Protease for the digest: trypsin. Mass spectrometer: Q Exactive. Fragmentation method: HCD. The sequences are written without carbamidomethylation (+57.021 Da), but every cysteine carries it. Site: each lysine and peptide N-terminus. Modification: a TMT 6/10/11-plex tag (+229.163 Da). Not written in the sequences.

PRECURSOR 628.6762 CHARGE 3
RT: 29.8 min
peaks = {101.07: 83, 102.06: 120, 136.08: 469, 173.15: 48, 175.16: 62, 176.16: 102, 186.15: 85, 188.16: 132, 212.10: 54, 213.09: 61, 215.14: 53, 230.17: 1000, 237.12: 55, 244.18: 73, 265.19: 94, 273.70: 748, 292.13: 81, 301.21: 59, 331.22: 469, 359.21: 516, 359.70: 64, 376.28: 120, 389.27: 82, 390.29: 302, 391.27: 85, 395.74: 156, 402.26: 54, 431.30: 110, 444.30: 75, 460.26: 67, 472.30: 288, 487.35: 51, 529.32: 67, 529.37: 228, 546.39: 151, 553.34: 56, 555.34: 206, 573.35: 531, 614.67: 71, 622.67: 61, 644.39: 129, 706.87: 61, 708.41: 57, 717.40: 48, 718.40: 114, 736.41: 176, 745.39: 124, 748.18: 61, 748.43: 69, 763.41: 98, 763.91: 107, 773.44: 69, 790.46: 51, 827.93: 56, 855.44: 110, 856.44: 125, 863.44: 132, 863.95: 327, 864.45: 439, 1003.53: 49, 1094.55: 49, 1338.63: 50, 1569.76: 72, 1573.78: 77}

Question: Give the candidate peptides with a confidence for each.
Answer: ELTYQTEEDR(+14.02)K [high, 90%]

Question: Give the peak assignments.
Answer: 101.07 immonium Q; 102.06 immonium E; 136.08 immonium Y; 215.14 int(LT); 230.17 intact tag; 265.19 y(2)-NH3++; 273.70 y(2)++; 292.13 int(YQ); 331.22 y(3)++; 359.21 b(1)+; 376.28 y(1)+; 395.74 y(4)++; 444.30 a(2)+; 460.26 y(5)++; 472.30 b(2)+; 529.37 y(2)-NH3+; 546.39 y(2)+; 555.34 b(3)-H2O+; 573.35 b(3)+; 622.67 precursor-H2O+++; 644.39 y(3)-NH3+; 706.87 y(9)++; 708.41 a(4)+; 718.40 b(4)-H2O+; 736.41 b(4)+; 763.41 y(10)++; 763.91 y(10)++ M+1; 773.44 y(4)-NH3+; 790.46 y(4)+; 1003.53 y(6)-NH3+; 1094.55 b(7)+; 1338.63 b(9)+

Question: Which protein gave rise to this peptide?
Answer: Myosin-2 (Myh2, G3UW82), residues 1856 to 1866; number of other genes with the same peptide: 5.

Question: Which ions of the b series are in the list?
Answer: b1, b2, b3, b4, b7 and b9.